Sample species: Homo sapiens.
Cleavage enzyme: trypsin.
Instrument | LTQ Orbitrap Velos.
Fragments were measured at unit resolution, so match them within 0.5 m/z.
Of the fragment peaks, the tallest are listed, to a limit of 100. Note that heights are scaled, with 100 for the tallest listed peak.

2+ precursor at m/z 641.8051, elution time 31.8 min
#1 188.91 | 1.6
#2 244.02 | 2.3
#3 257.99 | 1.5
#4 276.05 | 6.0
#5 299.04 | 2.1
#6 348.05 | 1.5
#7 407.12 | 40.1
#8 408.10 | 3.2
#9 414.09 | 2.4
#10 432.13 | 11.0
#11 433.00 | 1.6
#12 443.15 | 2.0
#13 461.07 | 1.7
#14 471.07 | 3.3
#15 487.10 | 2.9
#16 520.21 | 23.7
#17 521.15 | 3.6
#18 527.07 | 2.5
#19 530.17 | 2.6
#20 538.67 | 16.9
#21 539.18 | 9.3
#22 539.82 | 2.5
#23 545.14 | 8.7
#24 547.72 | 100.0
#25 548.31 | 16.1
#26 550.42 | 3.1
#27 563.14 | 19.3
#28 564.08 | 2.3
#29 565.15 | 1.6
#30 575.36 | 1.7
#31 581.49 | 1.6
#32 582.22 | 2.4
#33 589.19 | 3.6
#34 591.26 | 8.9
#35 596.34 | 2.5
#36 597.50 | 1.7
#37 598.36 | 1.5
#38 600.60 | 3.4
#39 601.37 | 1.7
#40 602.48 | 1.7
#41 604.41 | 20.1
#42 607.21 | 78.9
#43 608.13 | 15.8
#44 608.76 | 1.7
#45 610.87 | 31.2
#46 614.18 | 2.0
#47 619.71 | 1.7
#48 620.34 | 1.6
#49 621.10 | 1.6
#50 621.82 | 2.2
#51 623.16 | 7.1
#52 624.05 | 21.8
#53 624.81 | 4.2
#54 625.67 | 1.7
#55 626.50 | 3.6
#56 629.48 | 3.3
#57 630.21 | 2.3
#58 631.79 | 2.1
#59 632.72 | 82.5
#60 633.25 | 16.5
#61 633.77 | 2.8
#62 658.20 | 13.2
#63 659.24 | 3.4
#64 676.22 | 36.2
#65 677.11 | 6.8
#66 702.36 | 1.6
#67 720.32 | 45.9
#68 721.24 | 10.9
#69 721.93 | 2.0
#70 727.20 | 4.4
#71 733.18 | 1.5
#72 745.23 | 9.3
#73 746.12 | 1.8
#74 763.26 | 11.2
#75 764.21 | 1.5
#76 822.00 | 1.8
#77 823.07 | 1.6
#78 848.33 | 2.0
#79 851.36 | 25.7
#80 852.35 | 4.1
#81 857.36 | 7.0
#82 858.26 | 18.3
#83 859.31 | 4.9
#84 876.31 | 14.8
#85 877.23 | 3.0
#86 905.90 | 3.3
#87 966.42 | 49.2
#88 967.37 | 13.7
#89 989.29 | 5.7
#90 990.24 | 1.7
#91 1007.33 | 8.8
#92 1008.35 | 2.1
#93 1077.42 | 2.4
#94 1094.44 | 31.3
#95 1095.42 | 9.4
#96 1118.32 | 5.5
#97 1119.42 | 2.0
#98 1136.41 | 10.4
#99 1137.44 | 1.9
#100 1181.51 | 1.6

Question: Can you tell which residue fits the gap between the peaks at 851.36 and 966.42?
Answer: The peaks are 115.06 apart, matching aspartate (D) with residue mass 115.03.

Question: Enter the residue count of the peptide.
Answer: Peptide length = 11 residues.

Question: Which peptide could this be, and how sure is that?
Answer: TSQDMLSIMEK
Posterior probability: 0.99

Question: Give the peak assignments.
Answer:
- 276.05: y2 +EK
- 407.12: y3 +M
- 520.21: y4 +I
- 607.21: y5 +S
- 720.32: y6 +L
- 851.36: y7 +M
- 966.42: y8 +D
- 1094.44: y9 +Q
- 547.72: y9(2+)
- 591.26: y10(2+) +S
- 432.13: b4
- 563.14: b5 +M
- 676.22: b6 +L
- 763.26: b7 +S
- 876.31: b8 +I
- 1007.33: b9 +M
- 1136.41: b10 +E
- 589.19: y5-H2O
- 1077.42: y9-NH3
- 538.67: y9-H2O(2+)
- 299.04: b3-H2O
- 414.09: b4-H2O
- 545.14: b5-H2O
- 658.20: b6-H2O
- 745.23: b7-H2O
- 858.26: b8-H2O
- 989.29: b9-H2O
- 1118.32: b10-H2O
- 848.33: a8
- 632.72: precursor-H2O(2+)
- 408.10: y3+i
- 433.00: b4+i
- 521.15: y4+i
- 564.08: b5+i
- 608.13: y5+i
- 677.11: b6+i
- 721.24: y6+i
- 746.12: b7-H2O+i
- 764.21: b7+i
- 852.35: y7+i
- 877.23: b8+i
- 967.37: y8+i
- 990.24: b9-H2O+i
- 1008.35: b9+i
- 1095.42: y9+i
- 1137.44: b10+i

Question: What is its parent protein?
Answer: Plasma protease C1 inhibitor (SERPING1, P05155), residues 405 to 415.

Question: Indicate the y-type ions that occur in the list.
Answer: y2, y3, y4, y5, y6, y7, y8, y9 and y10.